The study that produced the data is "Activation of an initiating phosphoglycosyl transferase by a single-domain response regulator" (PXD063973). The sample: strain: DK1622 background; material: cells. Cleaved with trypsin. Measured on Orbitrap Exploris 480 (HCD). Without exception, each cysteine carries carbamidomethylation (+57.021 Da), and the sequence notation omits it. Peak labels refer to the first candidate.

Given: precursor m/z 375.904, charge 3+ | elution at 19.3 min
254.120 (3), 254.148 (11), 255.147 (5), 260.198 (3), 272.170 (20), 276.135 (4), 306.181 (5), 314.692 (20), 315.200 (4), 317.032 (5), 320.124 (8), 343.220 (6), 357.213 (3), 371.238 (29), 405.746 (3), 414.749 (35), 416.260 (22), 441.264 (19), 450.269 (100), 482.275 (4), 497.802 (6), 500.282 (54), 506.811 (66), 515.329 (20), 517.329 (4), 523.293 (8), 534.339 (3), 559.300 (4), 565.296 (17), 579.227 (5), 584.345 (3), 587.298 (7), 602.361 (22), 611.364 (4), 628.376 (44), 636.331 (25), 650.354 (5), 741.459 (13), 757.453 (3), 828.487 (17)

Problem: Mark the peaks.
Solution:
255.147,y2-NH3+
272.170,y2+
306.181,y5-NH3++
314.692,y5++
357.213,int KEV
371.238,y3+
405.746,y7-H2O++
414.749,y7++
441.264,y8-H2O++
450.269,y8++
482.275,y4-H2O+
497.802,y9-H2O++
500.282,y4+
506.811,y9++
628.376,y5+
741.459,y6+
828.487,y7+

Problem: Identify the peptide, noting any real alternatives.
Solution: LLASLKEVPR
Chance of being right: 99%

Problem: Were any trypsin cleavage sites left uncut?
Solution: The number of missed sites is 1: after K6.

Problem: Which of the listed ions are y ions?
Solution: y2, y3, y4, y5, y6, y7, y8 and y9.

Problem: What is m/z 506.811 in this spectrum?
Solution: The peak at m/z 506.811 belongs to y9++, i.e. the last 9 residues (LASLKEVPR), charge 2+.